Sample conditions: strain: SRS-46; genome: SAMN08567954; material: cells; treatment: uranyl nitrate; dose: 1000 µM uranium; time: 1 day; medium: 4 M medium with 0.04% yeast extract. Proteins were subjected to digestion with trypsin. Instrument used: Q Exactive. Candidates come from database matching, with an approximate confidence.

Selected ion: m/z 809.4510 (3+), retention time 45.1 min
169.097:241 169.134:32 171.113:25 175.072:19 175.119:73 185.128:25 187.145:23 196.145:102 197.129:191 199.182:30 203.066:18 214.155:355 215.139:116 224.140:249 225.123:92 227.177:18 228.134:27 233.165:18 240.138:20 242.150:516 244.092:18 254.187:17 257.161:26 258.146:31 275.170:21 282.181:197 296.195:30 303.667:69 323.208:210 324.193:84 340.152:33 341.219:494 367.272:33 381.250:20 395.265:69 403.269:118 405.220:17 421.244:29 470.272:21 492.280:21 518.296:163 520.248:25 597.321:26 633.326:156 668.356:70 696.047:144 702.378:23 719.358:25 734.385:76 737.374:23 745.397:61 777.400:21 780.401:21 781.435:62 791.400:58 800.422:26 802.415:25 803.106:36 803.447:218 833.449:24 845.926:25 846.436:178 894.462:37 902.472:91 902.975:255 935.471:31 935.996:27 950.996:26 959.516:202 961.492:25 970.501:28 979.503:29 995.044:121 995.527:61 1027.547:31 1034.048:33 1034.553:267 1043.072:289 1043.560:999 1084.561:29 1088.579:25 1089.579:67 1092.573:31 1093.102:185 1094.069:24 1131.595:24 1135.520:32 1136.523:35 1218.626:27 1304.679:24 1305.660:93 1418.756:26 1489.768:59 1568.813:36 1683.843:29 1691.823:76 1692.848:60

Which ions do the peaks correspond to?
y2 +QK: 275.170
y3 +K: 403.269
y4 +D: 518.296
y5 +N[+0.9840]: 633.326
y9: 1089.579
y10 +E: 1218.626
y11 +S: 1305.660
y12 +L: 1418.756
y13 +A: 1489.768
y13^2: 745.397
y15 +SD: 1691.823
y15^2: 846.436
y16^2 +L: 902.975
y17^2 +I: 959.516
y18^2 +A: 995.044
y19^2 +P: 1043.560
y19^3: 696.047
y20^2 +V: 1093.102
b2 +QL: 242.150
b3 +V: 341.219
y2-18: 257.161
y2-17: 258.146
y16-17^2: 894.462
y17-17^2: 950.996
y19-18^2: 1034.553
y20-17^2: 1084.561
b2-18: 224.140
b2-17: 225.123
b3-18: 323.208
b3-17: 324.193
b4-17: 421.244
b5-17: 492.280
b15-18^2: 781.435
b21-18^2: 1131.595
a2: 214.155
precursor-18^3: 803.447
int(PA): 169.097
int(VP-28): 169.134
int(SD-28): 175.072
int(AI): 185.128
int(TL-28): 187.145
int(VP): 197.129
int(IL-28): 199.182
int(SD): 203.066
int(TL): 215.139
int(IL): 227.177
int(EN): 244.092
int(PAI): 282.181
int(LVPA): 381.250
int(PAIL): 395.265

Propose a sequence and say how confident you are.
  QLVPAILSDALSENKTLN[+0.9840]DKQK	probable